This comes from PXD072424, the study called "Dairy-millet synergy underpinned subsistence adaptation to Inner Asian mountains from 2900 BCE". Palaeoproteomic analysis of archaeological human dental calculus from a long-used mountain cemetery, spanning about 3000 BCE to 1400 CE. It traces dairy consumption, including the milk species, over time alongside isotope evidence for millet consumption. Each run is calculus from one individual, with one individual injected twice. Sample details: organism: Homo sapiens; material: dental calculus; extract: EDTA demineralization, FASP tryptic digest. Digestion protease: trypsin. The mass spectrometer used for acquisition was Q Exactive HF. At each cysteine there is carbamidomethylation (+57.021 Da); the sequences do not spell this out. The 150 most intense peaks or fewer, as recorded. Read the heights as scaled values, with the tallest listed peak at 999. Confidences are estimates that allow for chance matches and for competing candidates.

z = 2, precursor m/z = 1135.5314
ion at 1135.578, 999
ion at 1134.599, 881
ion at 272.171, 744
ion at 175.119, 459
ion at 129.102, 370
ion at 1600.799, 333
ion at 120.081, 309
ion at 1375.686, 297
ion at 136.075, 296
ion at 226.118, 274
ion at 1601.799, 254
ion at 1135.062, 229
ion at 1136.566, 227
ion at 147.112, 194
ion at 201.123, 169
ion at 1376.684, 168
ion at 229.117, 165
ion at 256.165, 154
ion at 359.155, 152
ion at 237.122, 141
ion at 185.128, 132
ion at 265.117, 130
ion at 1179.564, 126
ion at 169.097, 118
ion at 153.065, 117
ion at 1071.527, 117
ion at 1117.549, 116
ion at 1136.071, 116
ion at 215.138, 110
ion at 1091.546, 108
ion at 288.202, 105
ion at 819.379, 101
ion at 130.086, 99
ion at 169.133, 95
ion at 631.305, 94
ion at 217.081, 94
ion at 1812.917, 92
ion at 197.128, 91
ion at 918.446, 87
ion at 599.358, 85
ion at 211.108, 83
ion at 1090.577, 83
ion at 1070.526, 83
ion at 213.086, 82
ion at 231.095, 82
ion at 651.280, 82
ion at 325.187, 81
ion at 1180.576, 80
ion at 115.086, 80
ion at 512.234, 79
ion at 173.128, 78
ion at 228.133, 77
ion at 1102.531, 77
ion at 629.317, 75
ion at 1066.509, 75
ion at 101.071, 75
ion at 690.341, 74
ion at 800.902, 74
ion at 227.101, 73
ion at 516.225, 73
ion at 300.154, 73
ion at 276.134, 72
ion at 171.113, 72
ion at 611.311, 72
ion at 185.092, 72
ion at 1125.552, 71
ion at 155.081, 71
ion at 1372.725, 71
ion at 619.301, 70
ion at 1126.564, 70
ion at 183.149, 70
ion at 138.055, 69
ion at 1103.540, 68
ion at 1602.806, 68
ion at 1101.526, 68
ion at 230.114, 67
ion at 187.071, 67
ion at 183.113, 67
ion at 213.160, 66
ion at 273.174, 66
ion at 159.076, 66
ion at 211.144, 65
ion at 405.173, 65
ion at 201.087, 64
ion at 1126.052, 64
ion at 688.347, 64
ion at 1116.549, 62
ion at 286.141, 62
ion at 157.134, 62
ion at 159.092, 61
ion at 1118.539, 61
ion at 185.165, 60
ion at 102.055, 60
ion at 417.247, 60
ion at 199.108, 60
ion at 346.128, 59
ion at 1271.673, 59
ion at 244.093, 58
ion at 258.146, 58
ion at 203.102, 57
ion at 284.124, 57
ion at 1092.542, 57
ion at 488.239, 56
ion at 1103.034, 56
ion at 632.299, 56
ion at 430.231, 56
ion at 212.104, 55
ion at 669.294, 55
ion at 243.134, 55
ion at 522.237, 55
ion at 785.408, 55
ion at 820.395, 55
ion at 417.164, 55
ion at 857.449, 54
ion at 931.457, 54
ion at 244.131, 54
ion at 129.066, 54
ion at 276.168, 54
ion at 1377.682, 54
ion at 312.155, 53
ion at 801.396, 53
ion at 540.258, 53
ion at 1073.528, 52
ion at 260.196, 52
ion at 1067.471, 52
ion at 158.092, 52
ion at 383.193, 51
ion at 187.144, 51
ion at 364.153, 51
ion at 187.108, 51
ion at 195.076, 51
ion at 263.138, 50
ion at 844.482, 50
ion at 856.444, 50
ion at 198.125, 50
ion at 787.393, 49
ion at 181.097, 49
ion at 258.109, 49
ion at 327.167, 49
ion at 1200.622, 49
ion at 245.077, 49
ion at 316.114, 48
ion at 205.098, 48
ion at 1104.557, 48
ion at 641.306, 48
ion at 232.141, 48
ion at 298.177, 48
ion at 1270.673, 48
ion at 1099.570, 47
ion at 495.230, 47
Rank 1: TYFGAEPQPVNFVEASDQ[+0.9840]IR isolated at M+1 (confidence 0.90)
Modifications: deamidation on Q18
Monoisotopic mass: 2268.0699 Da
Matched intensity: 26%
Bond coverage: 11 of 19
Precursor neutral mass: 2269.048 Da (M+1 peak)
Residues whose order the peaks leave open: T1-Y2, F3-E6, P7-Q8, P9-V10, N11-F12, S16-D17
Fragment ions: immonium Q 101.071, immonium E 102.055, immonium F 120.081, immonium Y 136.075, y1-NH3 158.092, y1 175.119, a2 237.122, internal GAE 258.109, b2 265.117, internal FGA 276.134, y2 288.202, internal VEA 300.154, internal QPV 325.187, y3 417.247, b5-H2O 522.237, y5 619.301, y11-NH3++ 631.305, b6-H2O 651.280, b6 669.294, y12++ 688.347, y6 690.341, y14++ 800.902, y7 819.379, y8 918.446, y10 1179.564, y10 13C 1180.576, y12 1375.686, y12 13C 1376.684, y12 13C2 1377.682, y14 1600.799, y14 13C 1601.799, y14 13C2 1602.806